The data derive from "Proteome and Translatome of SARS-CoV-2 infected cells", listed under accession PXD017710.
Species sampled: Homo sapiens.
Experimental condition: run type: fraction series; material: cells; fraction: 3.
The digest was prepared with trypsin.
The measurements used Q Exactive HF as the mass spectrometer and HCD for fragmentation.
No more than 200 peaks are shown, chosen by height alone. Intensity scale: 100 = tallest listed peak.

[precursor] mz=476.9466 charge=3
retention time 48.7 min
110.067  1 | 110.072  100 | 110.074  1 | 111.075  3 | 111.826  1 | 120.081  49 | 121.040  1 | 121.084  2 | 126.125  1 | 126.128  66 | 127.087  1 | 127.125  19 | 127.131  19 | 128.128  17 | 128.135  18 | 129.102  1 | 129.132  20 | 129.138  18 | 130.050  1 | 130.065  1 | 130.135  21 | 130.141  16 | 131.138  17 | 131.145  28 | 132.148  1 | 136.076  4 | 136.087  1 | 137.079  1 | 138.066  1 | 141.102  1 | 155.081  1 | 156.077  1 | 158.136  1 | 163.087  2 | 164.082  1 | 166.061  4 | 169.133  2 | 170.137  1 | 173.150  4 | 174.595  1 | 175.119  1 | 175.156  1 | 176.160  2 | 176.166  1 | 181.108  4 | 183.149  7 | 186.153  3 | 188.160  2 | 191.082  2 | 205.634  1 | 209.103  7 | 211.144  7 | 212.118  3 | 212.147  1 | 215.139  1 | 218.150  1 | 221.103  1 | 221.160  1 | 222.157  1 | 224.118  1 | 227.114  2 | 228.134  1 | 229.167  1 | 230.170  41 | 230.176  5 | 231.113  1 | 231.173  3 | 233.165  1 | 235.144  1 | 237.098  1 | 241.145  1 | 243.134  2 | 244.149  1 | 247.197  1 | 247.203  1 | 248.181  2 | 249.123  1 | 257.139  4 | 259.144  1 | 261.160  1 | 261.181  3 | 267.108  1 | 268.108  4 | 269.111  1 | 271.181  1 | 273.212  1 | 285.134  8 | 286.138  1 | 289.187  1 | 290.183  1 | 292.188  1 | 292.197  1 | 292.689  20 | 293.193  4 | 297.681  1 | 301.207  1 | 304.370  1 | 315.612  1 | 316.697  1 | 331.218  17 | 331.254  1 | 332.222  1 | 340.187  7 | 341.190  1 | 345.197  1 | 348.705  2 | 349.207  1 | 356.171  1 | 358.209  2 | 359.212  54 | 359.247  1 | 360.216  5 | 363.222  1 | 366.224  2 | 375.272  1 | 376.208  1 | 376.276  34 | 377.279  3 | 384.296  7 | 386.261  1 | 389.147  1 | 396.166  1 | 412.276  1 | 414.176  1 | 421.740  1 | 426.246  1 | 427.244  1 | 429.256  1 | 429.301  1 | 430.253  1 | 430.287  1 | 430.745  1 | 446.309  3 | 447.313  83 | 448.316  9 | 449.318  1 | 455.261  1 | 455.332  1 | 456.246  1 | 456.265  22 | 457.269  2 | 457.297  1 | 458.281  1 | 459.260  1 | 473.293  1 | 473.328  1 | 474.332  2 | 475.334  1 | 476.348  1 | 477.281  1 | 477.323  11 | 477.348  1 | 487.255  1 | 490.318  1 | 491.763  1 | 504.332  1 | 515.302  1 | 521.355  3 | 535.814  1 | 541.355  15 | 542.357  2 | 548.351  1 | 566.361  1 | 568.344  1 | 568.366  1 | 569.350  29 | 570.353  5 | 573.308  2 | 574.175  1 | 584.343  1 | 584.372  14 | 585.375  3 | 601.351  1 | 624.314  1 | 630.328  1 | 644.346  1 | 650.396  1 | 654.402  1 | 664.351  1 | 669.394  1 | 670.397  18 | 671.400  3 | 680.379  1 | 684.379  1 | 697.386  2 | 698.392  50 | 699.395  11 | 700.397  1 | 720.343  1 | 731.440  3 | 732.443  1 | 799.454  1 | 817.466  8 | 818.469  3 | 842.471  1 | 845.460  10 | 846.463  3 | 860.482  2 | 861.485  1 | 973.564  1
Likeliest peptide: [+229.1629]-EPLEFHAK[+229.1629]
Confidence in the match: 99%
Close rivals: -
PTMs: a TMT 6/10/11-plex tag on the N-terminus and a TMT 6/10/11-plex tag on K8 | Elemental formula: C61[13C]8H107N13[15N]2O17 | Calculated mass: 1427.8178 Da | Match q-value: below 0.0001 | Protein match: CCAAT/enhancer-binding protein zeta (CEBPZ, Q03701) | Residues: 6-13 | Protein's organism: Homo sapiens
Fragment ions: H immonium at 110.07, H immonium isotope at 111.08, F immonium at 120.08, F immonium isotope at 121.08, tag reporter at 126.13, tag reporter at 126.13, tag reporter at 127.13, tag reporter at 127.13, tag reporter at 128.13, tag reporter at 128.14, tag reporter at 129.13, tag reporter at 129.14, tag reporter at 130.14, tag reporter at 130.14, tag reporter at 131.14, tag reporter at 131.15, tag reporter isotope at 132.15, int HA-CO at 181.11, int PL-CO at 183.15, int HA at 209.10, int PL at 211.14, int PL isotope at 212.15, int LE-CO at 215.14, tag ion at 230.17, tag ion isotope at 231.17, int LE at 243.13, int FH-CO at 257.14, int FH at 285.13, int FH isotope at 286.14, y3²⁺ at 292.69, y3²⁺ isotope at 293.19, a1 at 331.22, a1 isotope at 332.22, int PLE at 340.19, int PLE isotope at 341.19, int FHA at 356.17, b1 at 359.21, y1-NH3 at 359.25, b1 isotope at 360.22, y4²⁺ at 366.22, y1 at 376.28, y1 isotope at 377.28, int EFH-H2O at 396.17, int EFH at 414.18, y5-H2O²⁺ at 421.74, y2-H2O at 429.30, y2-NH3 at 430.29, y5²⁺ at 430.75, y2 at 447.31, y2 isotope at 448.32, y2 2nd isotope at 449.32, b2 at 456.27, b2 isotope at 457.27, int PLEF at 487.26, b6²⁺ at 491.76, y7²⁺ at 535.81, a3 at 541.36, a3 isotope at 542.36, y3-H2O at 566.36, b3 at 569.35, b3 isotope at 570.35, y3 at 584.37, y3 isotope at 585.38, int PLEFH at 624.31, a4 at 670.40, a4 isotope at 671.40, b4-H2O at 680.38, b4 at 698.39, b4 isotope at 699.40, b4 2nd isotope at 700.40, y4 at 731.44, y4 isotope at 732.44, a5 at 817.47, a5 isotope at 818.47, y5-H2O at 842.47, b5 at 845.46, b5 isotope at 846.46, y5 at 860.48, y5 isotope at 861.49, y6 at 973.56